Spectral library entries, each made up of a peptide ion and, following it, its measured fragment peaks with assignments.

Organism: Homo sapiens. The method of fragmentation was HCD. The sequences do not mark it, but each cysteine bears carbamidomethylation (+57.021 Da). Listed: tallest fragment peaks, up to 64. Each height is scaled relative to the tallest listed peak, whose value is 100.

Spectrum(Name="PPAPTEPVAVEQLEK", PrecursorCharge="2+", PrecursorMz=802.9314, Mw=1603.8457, mz_array=[1012.567, 860.451, 266.150, 593.293, 959.519, 1088.562, 276.155, 147.113, 258.145, 1339.710, 789.414, 195.113, 389.239, 430.729, 1216.620, 328.150, 646.340, 670.359, 129.102, 310.140, 517.298, 816.446, 130.086, 480.264, 169.097, 258.108, 745.409, 496.277, 1410.748, 694.377, 240.134, 1242.658, 595.309, 1141.608, 126.055, 500.269, 141.102, 226.119, 240.098, 496.241, 565.298, 371.192, 1053.577, 167.118, 524.271, 624.336, 229.118, 367.234, 171.113, 357.177, 761.419, 1052.572, 499.287, 199.108, 268.166, 754.403, 464.250, 353.182, 506.786, 399.187, 1507.800, 931.525, 737.419, 832.456], intensity_array=[100, 99, 88, 71, 69, 65, 55, 55, 54, 53, 46, 45, 41, 41, 39, 36, 36, 35, 32, 30, 30, 29, 25, 23, 23, 22, 21, 21, 18, 18, 18, 18, 18, 18, 17, 17, 17, 16, 16, 16, 15, 14, 14, 14, 14, 14, 14, 13, 13, 12, 12, 12, 12, 12, 12, 11, 11, 11, 11, 11, 11, 11, 10, 10], assignment=["y9", "b9", "b3", "b6", "b10", "b11", "y2", "y1", "y2-H2O", "y12", "b8", "b2", "y3", "", "b12", "PTE internal", "y5", "y12 2+", "y1-H2O", "PTE-H2O internal", "y4", "y7", "y1-NH3", "", "PA internal", "EQ internal", "y6", "PVAVE internal", "y13", "", "", "y11", "PTEPVA internal", "y10", "", "y4-NH3", "PA-CO internal", "", "EQ-H2O internal", "PAPTE internal", "a6", "EQL internal", "", "a2", "PTEPV internal", "PVAVEQ internal", "VE internal", "PVAV internal", "VA internal", "VEQ internal", "a8", "", "y4-H2O", "PT internal", "PVA internal", "y14 2+", "b5", "EQL-H2O internal", "y9 2+", "APTE internal", "y14", "a10", "", "a9"])
Estimated probability: 0.99